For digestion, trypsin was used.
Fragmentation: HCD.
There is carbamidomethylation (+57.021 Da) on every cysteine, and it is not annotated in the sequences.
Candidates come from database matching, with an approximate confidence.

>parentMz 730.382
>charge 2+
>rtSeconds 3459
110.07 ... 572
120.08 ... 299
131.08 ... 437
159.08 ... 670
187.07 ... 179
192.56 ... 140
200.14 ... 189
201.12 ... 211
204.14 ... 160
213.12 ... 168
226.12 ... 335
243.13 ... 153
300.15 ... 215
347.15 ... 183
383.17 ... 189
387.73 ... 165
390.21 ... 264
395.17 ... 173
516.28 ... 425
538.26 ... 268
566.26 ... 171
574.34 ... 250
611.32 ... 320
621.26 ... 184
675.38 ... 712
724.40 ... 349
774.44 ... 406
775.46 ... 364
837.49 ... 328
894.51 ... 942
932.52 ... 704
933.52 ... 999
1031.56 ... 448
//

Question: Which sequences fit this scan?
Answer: GELEHGLITFSTR (0.99)

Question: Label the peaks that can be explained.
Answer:
110.07  imm. H
120.08  imm. F
159.08  a2
187.07  b2
243.13  internal-EL
300.15  b3
516.28  y9++
538.26  a5
566.26  b5
611.32  y5
724.40  y6
837.49  y7
894.51  y8
1031.56  y9

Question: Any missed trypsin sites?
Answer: None.

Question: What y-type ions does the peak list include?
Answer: y5, y6, y7, y8 and y9.

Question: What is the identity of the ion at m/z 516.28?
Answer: The peak at m/z 516.28 belongs to y9++, i.e. the last 9 residues (HGLITFSTR), charge 2+.

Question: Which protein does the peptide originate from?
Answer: Mannan-binding lectin serine protease 1 (MASP1, P48740), residues 371 to 383.